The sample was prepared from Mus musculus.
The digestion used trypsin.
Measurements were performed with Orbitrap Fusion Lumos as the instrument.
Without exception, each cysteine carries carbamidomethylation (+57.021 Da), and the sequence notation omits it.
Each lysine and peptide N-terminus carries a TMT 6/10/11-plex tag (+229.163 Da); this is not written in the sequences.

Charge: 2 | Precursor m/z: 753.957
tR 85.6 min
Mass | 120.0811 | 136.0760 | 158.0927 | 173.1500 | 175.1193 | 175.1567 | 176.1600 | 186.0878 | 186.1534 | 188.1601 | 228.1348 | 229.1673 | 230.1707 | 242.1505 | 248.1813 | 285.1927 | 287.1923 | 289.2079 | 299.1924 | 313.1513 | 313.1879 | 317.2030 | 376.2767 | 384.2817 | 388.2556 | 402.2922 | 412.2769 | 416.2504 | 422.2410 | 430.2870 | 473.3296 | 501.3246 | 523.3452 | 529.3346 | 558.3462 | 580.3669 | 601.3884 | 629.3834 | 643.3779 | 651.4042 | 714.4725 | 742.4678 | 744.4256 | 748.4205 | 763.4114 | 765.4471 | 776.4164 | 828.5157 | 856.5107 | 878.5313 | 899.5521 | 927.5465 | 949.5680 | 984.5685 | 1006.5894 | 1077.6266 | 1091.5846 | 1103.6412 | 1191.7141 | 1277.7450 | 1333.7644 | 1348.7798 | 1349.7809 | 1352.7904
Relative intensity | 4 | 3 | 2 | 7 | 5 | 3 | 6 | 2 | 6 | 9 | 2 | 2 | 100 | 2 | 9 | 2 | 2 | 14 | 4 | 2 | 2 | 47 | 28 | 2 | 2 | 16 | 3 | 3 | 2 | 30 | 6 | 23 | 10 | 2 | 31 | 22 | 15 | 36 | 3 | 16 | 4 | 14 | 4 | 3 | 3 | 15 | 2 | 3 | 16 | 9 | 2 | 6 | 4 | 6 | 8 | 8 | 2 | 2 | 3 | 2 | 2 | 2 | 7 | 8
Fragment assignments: y1 376.2767 | y2 523.3452 | y3 580.3669 | y4 651.4042 | y5 765.4471 | y6 878.5313 | y7 949.5680 | y8 1006.5894 | y9 1077.6266 | b1 317.2030 | b2 430.2870 | b3 501.3246 | b4 558.3462 | b5 629.3834 | b6 742.4678 | b7 856.5107 | b8 927.5465 | b9 984.5685 | y5-NH3 748.4205 | b2-H2O 412.2769 | a1 289.2079 | a2 402.2922 | a3 473.3296 | a5 601.3884 | a6 714.4725 | a7 828.5157 | a8 899.5521 | int. NA-CO 158.0927 | int. NA 186.0878 | int. LN 228.1348 | int. LAG 242.1505 | int. LAGA 313.1879 | F immonium 120.0811 | tag ion 230.1707
Rank 1: SLAGALNAGFK (prob. 99%)
Molecular formula: C63[13C]8H117N15[15N]2O18
Explained intensity: 82%
Bond coverage: 10 of 10
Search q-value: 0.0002
Measured neutral mass: 1505.899 Da
Peptide ends: one end was not made by the enzyme
Residues whose order the peaks leave open: none